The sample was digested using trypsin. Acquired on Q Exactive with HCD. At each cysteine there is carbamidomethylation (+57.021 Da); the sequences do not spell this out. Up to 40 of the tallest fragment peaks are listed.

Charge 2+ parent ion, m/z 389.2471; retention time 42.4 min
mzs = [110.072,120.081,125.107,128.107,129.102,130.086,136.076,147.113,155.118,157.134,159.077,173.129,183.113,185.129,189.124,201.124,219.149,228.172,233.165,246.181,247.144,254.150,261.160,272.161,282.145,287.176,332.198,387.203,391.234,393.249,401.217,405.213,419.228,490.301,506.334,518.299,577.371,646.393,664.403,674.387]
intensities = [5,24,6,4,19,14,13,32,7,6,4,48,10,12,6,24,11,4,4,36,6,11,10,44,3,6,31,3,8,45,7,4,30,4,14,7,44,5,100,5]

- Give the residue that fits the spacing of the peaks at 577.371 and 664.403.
  Difference 87.032, in line with serine (S) (residue mass 87.032).

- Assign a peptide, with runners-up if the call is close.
  * LSAIFVK, 99%

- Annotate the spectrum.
  120.081: Imm-F, 129.102: y1-H2O+, 130.086: y1-NH3+, 147.113: y1+, 157.134: internal-AI-CO, 159.077: internal-SA, 173.129: a2+, 183.113: b2-H2O+, 185.129: internal-AI, 201.124: b2+, 219.149: internal-FV-CO, 228.172: y2-H2O+, 233.165: internal-IF-CO, 246.181: y2+, 247.144: internal-FV, 254.150: b3-H2O+, 261.160: internal-IF, 272.161: b3+, 332.198: internal-AIF, 393.249: y3+, 419.228: internal-SAIF, 506.334: y4+, 577.371: y5+, 646.393: y6-H2O+, 664.403: y6+

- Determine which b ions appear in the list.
  b2 and b3.

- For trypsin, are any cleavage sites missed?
  No, none.

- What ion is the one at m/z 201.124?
  You are looking at b2+ at m/z 201.124, which corresponds to the first 2 residues (LS), charge 1+.